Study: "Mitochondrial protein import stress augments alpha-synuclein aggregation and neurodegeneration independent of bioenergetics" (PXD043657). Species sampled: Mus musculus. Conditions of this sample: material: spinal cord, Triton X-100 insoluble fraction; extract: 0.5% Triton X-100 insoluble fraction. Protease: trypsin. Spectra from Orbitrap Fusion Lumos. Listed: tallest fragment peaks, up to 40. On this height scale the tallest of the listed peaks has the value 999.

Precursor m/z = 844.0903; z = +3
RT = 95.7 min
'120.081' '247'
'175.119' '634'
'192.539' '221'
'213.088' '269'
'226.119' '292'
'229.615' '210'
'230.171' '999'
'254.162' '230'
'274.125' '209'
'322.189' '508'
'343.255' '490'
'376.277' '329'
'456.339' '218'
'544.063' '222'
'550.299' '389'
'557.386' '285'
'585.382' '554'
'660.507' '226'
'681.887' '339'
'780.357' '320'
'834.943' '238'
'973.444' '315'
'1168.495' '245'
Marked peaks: 175.12 y(1), 322.19 y(2), 226.12 y(3)++, 550.30 y(4), 780.36 y(6), 1168.50 y(9), 973.44 y(16)++, 343.26 b(1), 456.34 b(2), 585.38 b(3), 681.89 b(10)++, 557.39 a(3), 213.09 PD internal, 254.16 PR internal, 274.13 LC(cam) internal, 120.08 imm F, 230.17 intact tag
Proposed peptide: (tmt)-ILEPRPQSPDLC(cam)DDDVEFR
P(correct): 99%
Modified residues: a TMT 6/10/11-plex tag on the N-terminus and carbamidomethylation on C12; Theoretical neutral mass: 2529.2372 Da; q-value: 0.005; Organism: Mus musculus; Neutral mass: 2529.249 Da; Specificity: one end was not made by the enzyme